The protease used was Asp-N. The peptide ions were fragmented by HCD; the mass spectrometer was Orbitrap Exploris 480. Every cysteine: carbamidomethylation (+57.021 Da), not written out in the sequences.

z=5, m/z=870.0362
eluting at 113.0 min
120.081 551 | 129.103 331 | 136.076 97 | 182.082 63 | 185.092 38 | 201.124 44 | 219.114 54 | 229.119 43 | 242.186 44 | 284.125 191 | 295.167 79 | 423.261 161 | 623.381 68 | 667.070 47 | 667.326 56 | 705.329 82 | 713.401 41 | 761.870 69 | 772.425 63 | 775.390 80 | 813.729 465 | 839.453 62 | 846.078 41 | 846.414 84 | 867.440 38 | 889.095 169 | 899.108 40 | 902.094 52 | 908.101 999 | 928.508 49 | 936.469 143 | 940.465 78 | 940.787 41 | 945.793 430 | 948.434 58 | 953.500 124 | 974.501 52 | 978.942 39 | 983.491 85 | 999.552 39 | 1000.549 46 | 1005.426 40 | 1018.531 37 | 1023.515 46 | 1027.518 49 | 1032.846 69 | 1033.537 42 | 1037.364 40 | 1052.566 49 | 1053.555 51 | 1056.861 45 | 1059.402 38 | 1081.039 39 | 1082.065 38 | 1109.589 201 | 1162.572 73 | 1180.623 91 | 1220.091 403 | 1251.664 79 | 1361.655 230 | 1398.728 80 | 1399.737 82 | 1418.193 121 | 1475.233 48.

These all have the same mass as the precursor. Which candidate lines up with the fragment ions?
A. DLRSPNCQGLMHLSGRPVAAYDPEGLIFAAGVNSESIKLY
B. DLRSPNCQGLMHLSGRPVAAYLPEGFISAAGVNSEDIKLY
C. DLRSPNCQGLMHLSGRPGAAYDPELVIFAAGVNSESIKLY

A. Matched ions (b and y): 26 for A, 10 for B and 17 for C.

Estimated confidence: 0.99
What each peak is: imm(F) (120.081), imm(Y) (136.076), y1 (182.082), int. SP (185.092), a2 (201.124), int. FA (219.114), b2 (229.119), int. IK (242.186), int. PEG (284.125), y2 (295.167), y3 (423.261), y5 (623.381), b12^2 (705.329), b13^2 (761.870), b21^3 (775.390), b22^3 (813.729), y7 (839.453), b23^3 (846.078), b23^3+i (846.414), b24^3 (889.095), b25^3 (908.101), y8-NH3 (936.469), b26^3 (945.793), y8 (953.500), b27^3 (983.491), y9 (1052.566), b20^2 (1081.039), y10 (1109.589), b21^2 (1162.572), y11 (1180.623), b22^2 (1220.091), y12 (1251.664), b25^2 (1361.655), y13 (1398.728), y13+i (1399.737), b26^2 (1418.193)